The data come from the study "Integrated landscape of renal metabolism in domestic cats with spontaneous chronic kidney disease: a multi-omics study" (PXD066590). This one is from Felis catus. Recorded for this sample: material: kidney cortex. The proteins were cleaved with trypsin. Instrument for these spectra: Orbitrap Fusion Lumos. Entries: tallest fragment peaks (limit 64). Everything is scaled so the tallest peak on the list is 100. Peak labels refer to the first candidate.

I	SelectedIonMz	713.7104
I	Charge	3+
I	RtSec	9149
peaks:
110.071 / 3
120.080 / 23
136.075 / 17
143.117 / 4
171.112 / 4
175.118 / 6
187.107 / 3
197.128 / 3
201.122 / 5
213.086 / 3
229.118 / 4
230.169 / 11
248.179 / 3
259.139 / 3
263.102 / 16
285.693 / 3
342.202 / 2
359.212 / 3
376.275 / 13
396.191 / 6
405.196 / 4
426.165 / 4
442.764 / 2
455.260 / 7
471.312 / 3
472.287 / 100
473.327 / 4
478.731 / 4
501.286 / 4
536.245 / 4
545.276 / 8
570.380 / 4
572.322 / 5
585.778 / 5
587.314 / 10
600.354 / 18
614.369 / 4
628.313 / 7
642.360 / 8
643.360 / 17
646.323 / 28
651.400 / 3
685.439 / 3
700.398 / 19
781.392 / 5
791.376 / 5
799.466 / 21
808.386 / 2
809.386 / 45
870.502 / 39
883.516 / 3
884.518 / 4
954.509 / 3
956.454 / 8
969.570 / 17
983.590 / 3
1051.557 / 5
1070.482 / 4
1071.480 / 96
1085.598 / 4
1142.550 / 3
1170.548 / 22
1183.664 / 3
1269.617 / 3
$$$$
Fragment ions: imm F at 120.08 | imm Y at 136.08 | int VA-CO at 143.12 | int VA at 171.11 | y1 at 175.12 | int PV at 197.13 | int VT at 201.12 | int DP at 213.09 | int ID at 229.12 | cleaved tag at 230.17 | y2-NH3 at 259.14 | int FD at 263.10 | b1 at 359.21 | int YFD at 426.17 | y4-NH3 at 455.26 | y4 at 472.29 | b3 at 545.28 | y5 at 587.31 | b4-H2O at 628.31 | b4 at 646.32 | y6 at 700.40 | a5 at 781.39 | b5-H2O at 791.38 | y7 at 799.47 | b5 at 809.39 | y8 at 870.50 | b6 at 956.45 | y9 at 969.57 | b7 at 1071.48 | a8 at 1142.55 | b8 at 1170.55 | y11 at 1183.66 | b9 at 1269.62
Assignment: [TMT6plex]-EGETYFDVVAVIDPVTR (high)
Intensity explained: 78%
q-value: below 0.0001
Organism: Felis catus